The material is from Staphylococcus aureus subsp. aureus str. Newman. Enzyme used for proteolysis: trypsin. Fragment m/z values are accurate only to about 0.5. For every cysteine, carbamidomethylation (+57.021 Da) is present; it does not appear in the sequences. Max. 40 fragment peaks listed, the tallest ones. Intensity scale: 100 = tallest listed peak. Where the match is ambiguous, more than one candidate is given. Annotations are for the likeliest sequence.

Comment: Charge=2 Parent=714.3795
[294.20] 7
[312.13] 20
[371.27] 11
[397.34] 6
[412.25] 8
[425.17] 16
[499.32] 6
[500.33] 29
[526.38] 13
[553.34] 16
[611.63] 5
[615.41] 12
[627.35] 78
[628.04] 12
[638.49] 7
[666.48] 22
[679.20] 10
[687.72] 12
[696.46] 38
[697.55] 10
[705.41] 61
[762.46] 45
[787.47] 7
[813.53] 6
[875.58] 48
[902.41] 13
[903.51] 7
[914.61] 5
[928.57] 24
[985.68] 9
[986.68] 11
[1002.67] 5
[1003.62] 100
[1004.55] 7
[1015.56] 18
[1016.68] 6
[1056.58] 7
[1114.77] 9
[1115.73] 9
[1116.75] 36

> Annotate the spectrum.
500.33 is y4, 615.41 is y5, 762.46 is y6, 875.58 is y7, 1003.62 is y8, 1116.75 is y9, 627.35 is y10++, 312.13 is b3, 425.17 is b4, 553.34 is b5, 666.48 is b6, 813.53 is b7, 928.57 is b8, 985.68 is y8-H2O, 986.68 is y8-NH3, 294.20 is b3-H2O, 397.34 is a4, 638.49 is a6, 705.41 is prec-H2O++, 1004.55 is y8 13C

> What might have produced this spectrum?
SSHIQIFDTTLR[Label:13C(6)15N(4)] 0.99

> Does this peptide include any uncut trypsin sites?
Zero missed sites.

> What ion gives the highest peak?
Peak at m/z 1003.62, assigned y8: the last 8 residues (QIFDTTLR), charge 1+.

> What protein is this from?
2-isopropylmalate synthase (leuA, A6QIQ3), residues 2 to 13.

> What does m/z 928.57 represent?
What appears at m/z 928.57 is b8, namely the first 8 residues (SSHIQIFD), charge 1+.